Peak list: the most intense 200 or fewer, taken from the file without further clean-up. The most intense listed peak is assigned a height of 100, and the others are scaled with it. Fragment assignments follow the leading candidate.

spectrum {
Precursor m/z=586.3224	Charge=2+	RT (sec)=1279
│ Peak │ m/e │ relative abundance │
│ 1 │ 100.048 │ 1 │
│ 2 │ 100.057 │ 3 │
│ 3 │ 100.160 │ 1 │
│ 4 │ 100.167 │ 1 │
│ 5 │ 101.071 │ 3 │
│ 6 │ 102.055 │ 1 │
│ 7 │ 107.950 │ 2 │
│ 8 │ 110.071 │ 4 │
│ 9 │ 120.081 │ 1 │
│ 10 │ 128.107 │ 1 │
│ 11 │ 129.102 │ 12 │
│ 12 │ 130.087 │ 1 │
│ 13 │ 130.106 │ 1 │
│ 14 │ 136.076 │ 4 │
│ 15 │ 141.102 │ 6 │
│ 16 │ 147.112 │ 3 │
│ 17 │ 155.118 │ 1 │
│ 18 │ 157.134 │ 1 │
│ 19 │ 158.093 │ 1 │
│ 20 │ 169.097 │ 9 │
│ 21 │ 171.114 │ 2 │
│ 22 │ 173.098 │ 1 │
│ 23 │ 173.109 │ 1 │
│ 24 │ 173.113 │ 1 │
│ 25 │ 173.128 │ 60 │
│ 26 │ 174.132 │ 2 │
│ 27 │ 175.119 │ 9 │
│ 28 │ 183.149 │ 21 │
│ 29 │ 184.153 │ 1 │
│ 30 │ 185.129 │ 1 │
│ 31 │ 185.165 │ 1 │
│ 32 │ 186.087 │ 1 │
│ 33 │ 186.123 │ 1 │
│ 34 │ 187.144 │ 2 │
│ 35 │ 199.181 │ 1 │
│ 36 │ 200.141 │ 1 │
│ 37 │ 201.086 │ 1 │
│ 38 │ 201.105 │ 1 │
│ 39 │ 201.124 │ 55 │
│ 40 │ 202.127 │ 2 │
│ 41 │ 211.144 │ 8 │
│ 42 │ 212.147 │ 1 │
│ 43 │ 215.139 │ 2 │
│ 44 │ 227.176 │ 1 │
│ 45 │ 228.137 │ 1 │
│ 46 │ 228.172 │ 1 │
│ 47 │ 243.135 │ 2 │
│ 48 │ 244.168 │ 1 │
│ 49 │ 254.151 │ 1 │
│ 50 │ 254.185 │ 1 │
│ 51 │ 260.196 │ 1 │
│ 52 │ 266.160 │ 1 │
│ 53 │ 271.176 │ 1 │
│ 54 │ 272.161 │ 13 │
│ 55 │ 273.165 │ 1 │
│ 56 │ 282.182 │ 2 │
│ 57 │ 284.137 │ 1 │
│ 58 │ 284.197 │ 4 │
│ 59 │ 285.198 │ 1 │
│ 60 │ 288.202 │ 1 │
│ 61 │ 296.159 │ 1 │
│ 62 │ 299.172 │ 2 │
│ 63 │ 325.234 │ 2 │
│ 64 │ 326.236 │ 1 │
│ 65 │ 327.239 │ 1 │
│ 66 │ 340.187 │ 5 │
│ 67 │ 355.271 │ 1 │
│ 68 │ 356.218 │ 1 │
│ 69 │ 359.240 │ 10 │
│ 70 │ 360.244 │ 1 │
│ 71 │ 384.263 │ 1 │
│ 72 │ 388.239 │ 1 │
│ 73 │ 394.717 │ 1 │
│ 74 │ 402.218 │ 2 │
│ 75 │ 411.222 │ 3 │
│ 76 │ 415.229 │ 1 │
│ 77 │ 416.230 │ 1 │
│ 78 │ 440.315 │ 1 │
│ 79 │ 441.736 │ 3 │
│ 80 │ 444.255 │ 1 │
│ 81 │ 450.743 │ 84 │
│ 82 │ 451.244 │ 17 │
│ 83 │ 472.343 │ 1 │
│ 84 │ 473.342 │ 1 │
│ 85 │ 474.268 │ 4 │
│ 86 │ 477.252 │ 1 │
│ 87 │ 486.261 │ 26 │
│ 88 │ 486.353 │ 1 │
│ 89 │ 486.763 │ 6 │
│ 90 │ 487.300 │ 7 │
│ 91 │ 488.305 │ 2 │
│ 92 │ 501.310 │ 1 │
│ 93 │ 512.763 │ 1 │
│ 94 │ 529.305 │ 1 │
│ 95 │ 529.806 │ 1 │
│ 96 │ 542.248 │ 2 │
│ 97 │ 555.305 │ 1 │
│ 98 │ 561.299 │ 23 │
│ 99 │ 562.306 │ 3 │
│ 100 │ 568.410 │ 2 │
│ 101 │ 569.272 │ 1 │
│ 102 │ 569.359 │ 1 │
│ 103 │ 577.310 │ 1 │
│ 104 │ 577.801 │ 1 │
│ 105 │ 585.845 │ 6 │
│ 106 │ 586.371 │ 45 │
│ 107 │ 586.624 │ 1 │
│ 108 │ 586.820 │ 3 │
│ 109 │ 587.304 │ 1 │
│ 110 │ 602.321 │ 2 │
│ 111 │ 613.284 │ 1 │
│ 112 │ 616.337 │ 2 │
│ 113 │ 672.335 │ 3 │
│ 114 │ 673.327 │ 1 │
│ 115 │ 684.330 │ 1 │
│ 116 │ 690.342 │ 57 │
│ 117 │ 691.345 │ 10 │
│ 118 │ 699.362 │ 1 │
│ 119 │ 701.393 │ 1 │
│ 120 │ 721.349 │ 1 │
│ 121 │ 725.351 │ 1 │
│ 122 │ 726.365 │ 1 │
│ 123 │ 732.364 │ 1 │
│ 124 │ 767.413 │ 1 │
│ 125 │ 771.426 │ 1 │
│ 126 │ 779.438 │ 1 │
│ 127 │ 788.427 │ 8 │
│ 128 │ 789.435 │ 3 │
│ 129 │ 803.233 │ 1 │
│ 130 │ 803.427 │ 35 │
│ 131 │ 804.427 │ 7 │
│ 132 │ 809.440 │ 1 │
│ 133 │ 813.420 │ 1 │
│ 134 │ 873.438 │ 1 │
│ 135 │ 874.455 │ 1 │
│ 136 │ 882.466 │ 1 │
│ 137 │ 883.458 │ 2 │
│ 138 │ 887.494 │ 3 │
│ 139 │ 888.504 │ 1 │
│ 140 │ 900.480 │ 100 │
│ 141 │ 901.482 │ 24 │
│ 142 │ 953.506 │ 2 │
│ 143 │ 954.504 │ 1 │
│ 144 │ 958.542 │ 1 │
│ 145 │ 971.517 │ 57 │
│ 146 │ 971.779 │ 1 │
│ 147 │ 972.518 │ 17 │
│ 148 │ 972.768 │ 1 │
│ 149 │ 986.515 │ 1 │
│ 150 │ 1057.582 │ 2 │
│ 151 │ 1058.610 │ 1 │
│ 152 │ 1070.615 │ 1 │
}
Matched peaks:
  175.119 y1 +R
  288.202 y2 +I
  359.240 y3 +A
  474.268 y4 +D
  561.299 y5 +S
  690.342 y6 +E
  803.427 y7 +I
  402.218 y7^2
  900.480 y8 +P
  450.743 y8^2
  971.517 y9 +A
  486.261 y9^2
  201.124 b2 +TV
  272.161 b3 +A
  158.093 y1-NH3
  271.176 y2-NH3
  672.335 y6-H2O
  882.466 y8-H2O
  883.458 y8-NH3
  441.736 y8-H2O^2
  953.506 y9-H2O
  477.252 y9-H2O^2
  254.151 b3-H2O
  173.128 a2
  244.168 a3
  577.310 precursor-H2O^2
  577.801 precursor-NH3^2
  141.102 int AP-CO
  157.134 int AI-CO
  169.097 int AP
  171.114 int VA
  183.149 int PI-CO
  185.129 int AI
  211.144 int PI
  215.139 int IE-CO
  243.135 int IE
  282.182 int API
  340.187 int PIE
  411.222 int APIE
  542.248 int PIESD
  613.284 int PIESDA
  102.055 E immonium
  174.132 a2+i
  184.153 int PI-CO+i
  202.127 b2+i
  212.147 int PI+i
  273.165 b3+i
  360.244 y3+i
  451.244 y8^2+i
  486.763 y9^2+i
  562.306 y5+i
  691.345 y6+i
  804.427 y7+i
  901.482 y8+i
  954.504 y9-H2O+i
  972.518 y9+i
Candidate sequences:
1. TVAPIESDAIR 0.99
Monoisotopic mass: 1170.6245 Da
Precursor error: +4.9 ppm
Backbone bonds with an ion: 9 of 10
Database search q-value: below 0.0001
Source protein: Redoxin domain protein (Celly_2586, F0RIQ9)
Residues: 258-268
Order not fixed by the main ion series: T1-V2

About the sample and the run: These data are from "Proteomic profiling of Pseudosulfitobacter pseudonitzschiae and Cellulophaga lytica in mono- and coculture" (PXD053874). The study's record names Cellulophaga lytica and Pseudosulfitobacter pseudonitzschiae. Sample details: material: cells from agar colonies; medium: RMAR agar (1.2% agar). The protein sample was treated with trypsin for digestion. Measured on Orbitrap Exploris 480 (HCD).